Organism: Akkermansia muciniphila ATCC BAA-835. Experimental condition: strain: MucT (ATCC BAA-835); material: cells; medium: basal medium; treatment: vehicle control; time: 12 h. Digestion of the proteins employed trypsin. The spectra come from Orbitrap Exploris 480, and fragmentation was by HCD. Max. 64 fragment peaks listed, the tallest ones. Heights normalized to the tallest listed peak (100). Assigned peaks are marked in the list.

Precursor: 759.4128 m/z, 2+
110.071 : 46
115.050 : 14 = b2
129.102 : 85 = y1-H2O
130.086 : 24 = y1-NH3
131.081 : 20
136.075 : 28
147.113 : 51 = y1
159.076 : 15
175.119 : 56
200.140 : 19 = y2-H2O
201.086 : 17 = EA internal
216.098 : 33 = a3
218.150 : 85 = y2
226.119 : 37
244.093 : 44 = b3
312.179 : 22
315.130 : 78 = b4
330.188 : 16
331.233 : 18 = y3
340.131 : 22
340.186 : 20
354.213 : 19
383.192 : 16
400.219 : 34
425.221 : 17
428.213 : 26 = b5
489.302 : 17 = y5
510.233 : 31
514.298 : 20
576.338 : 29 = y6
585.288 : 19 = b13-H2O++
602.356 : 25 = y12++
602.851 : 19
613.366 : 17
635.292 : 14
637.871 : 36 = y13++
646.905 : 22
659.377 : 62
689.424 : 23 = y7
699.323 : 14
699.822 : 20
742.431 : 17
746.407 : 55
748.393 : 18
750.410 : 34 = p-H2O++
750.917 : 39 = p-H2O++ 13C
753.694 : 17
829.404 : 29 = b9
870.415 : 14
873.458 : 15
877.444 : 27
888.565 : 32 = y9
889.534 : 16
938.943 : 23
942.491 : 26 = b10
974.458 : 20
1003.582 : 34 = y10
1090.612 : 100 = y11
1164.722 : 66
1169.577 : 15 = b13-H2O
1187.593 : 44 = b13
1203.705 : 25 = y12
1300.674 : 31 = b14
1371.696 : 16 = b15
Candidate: GGEALSDKALSSAIAK (firm, 99%)
PTMs: none
Calculated monoisotopic mass: 1516.8097 Da
Backbone bonds with an ion: 12 of 15
Protein's organism: Akkermansia muciniphila
Measured neutral mass: 1516.811 Da
Probable second peptide in the scan: SAGLAHLTHYCNQMSPLHHR (3+), giving b2 159.076, y1 175.119, y2 312.179, b5 400.219, y5 659.377, y6 746.407, y7 877.444